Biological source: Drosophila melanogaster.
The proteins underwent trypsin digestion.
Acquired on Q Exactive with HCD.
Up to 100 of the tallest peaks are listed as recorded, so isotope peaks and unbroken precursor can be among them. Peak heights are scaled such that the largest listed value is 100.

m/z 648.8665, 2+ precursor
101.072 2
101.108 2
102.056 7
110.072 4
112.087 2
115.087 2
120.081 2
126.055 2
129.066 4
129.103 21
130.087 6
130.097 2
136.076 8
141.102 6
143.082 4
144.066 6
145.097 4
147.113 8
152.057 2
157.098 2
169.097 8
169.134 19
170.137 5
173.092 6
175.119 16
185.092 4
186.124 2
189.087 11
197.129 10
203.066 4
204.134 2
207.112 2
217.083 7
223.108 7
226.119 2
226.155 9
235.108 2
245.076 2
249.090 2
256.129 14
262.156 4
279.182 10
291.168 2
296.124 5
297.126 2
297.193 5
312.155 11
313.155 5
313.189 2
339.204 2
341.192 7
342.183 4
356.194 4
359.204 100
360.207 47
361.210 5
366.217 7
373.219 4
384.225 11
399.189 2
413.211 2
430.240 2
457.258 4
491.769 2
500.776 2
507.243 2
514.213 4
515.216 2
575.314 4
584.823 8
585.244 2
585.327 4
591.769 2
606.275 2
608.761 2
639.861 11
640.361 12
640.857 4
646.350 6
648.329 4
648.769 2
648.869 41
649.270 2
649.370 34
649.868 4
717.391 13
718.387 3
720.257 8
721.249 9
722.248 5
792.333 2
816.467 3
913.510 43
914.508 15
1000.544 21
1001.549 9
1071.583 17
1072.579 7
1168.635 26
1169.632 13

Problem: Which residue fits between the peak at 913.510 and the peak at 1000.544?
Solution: The gap comes to 87.034. The residue that fits is serine (S), residue mass 87.032.

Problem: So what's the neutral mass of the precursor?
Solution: The m/z less the proton mass (1.00728), all multiplied by 2, is 1295.718 Da.

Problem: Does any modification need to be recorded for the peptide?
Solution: Negative.

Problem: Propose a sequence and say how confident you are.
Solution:
1. KPASPVAATTPTR (prob. 0.99)

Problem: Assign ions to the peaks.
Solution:
175.119,y1 +R
373.219,y3 +PT
575.314,y5 +TT
646.350,y6 +A
717.391,y7 +A
359.204,y7++
816.467,y8 +V
913.510,y9 +P
457.258,y9++
1000.544,y10 +S
500.776,y10++
1071.583,y11 +A
1168.635,y12 +P
584.823,y12++
226.155,b2 +KP
297.193,b3 +A
384.225,b4 +S
356.194,y3-NH3
491.769,y10-H2O++
279.182,b3-H2O
366.217,b4-H2O
101.108,a1
639.861,parent-H2O++
640.361,parent-NH3++
648.869,parent++
115.087,int AA-CO
141.102,int PA-CO
143.082,int AA
145.097,int AT-CO
157.098,int SP-CO
169.097,int PA
169.134,int PV-CO
173.092,int AT
185.092,int SP
197.129,int PV
256.129,int PAS
339.204,int PVAA
112.087,R-NH3 immonium
170.137,int PV-CO isotope
585.327,y12++ isotope
649.370,parent++ isotope
649.868,parent++ 2nd isotope
914.508,y9 isotope
1001.549,y10 isotope
1072.579,y11 isotope
1169.632,y12 isotope

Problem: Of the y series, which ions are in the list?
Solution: y1, y3, y5, y6, y7, y8, y9, y10, y11 and y12.

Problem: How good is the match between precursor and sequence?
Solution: Compared with the calculated m/z (648.8672), the error amounts to -1.0 ppm.